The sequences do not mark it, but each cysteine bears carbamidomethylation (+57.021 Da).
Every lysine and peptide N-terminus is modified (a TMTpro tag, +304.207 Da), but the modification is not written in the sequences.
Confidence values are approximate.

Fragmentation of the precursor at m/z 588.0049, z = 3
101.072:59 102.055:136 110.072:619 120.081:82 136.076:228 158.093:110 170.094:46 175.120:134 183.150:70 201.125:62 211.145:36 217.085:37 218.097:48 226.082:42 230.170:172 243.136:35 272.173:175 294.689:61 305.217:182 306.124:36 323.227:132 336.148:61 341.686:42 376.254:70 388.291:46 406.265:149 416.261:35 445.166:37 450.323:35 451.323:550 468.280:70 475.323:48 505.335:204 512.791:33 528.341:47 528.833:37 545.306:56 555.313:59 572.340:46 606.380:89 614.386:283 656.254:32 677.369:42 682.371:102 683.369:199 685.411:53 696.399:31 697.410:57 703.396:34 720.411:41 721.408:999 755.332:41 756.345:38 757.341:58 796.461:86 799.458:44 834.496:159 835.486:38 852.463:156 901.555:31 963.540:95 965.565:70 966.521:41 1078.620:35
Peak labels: 102.055 immonium E, 136.076 immonium Y, 201.125 internal-VT, 217.085 internal-TD, 243.136 internal-LE, 305.217 cleaved tag, 406.265 b(1), 451.323 y(1), 505.335 b(2), 512.791 y(6)-NH3²⁺, 606.380 b(3), 614.386 y(2), 703.396 b(4)-H2O, 721.408 b(4), 799.458 y(4), 834.496 b(5), 963.540 b(6)
Likeliest peptide: TVTDLENAYK, probability 99%
Monoisotopic mass: 1760.9806 Da
Mass error: +7.0 ppm
Share of listed intensity explained: 48%
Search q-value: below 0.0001
Source protein: Beta-hexosaminidase subunit beta (Hexb, P20060)
Residues whose order the peaks leave open: N7-A8

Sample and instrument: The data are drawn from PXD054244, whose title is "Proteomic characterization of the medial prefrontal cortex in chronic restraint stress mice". This one is from Mus musculus. The digestion used trypsin. Mass spectrometer: Orbitrap Fusion Lumos.